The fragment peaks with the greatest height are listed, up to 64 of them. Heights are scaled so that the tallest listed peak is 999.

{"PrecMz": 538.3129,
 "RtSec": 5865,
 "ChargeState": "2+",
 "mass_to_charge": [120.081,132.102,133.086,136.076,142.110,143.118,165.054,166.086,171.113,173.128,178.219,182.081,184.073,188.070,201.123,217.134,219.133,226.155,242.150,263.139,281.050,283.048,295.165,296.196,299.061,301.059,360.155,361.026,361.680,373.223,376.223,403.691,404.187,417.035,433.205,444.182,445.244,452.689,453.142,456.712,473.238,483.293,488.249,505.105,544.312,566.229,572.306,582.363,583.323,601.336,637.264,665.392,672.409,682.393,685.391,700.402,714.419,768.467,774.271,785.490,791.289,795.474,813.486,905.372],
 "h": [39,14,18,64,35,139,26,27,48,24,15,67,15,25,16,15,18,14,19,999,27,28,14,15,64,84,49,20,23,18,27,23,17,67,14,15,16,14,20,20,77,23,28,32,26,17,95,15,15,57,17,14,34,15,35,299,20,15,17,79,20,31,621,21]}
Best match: KPFDLVIPF [0.99]
Modified residues: none
Molecular formula: C55H82N10O12
Calculated mass: 1074.6114 Da
Matched intensity: 67%
Cleavages seen: 7 of 8
Protein match: Filamin-B (FLNB, O75369)
Residues: 1745-1753
Organism: Homo sapiens
Residues whose order the peaks leave open: K1-P2
Fragment annotation:
263.139 y2
813.486 b7
700.402 b6
572.306 int PFDLV
785.490 a7
473.238 int PFDL
601.336 b5
360.155 int PFD
120.081 F immonium
685.391 y6-H2O
672.409 a6
795.474 b7-H2O
488.249 b4
376.223 y3
166.086 y1
373.223 b3
682.393 b6-H2O
583.323 b5-H2O
226.155 b2

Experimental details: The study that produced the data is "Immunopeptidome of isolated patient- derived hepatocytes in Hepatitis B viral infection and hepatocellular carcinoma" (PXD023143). Sample source (organism): Homo sapiens. The sample: extract: HLA-I bound peptides (immunoprecipitation). The peptides were analyzed without enzymatic digestion. Data were collected with HCD fragmentation on Orbitrap Fusion Lumos.